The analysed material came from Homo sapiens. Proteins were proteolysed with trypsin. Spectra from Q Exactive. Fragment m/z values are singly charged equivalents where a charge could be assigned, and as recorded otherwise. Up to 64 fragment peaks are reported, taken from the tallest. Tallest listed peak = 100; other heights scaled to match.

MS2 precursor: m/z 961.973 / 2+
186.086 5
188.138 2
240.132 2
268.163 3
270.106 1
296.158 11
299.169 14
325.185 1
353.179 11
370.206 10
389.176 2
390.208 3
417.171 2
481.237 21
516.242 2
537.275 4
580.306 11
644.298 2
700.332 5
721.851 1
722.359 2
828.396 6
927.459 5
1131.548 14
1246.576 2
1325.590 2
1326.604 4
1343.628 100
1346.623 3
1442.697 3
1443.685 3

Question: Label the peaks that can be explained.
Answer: 390.21 (y3 +TNR), 537.28 (y4 +F), 700.33 (y5 +Y), 828.40 (y6 +Q), 927.46 (y7 +V), 1131.55 (y9 +GF), 1246.58 (y10 +D), 1343.63 (y11 +P), 1442.70 (y12 +V), 721.85 (y12++), 296.16 (b3 +[Gln->pyro-Glu]-QAL), 353.18 (b4 +G), 481.24 (b5 +Q), 580.31 (b6 +V), 1326.60 (y11-NH3), 268.16 (a3), 325.19 (a4), 186.09 (internal GQ), 270.11 (internal PDG), 299.17 (internal LGQ), 370.21 (internal ALGQ), 417.17 (internal PDGF), 516.24 (internal PDGFV), 644.30 (internal PDGFVQ), 722.36 (y12++ isotope)

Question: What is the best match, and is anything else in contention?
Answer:
1. [Gln->pyro-Glu]-QALGQVPDGFVQYFTNR - firm

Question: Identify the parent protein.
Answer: Serine/threonine-protein kinase/endoribonuclease IRE2 (ERN2, Q76MJ5), residues 869 to 885.

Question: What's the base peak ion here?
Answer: Peak at m/z 1343.628, assigned y11: the last 11 residues (PDGFVQYFTNR), charge 1+.

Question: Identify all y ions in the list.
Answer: y3, y4, y5, y6, y7, y9, y10, y11 and y12.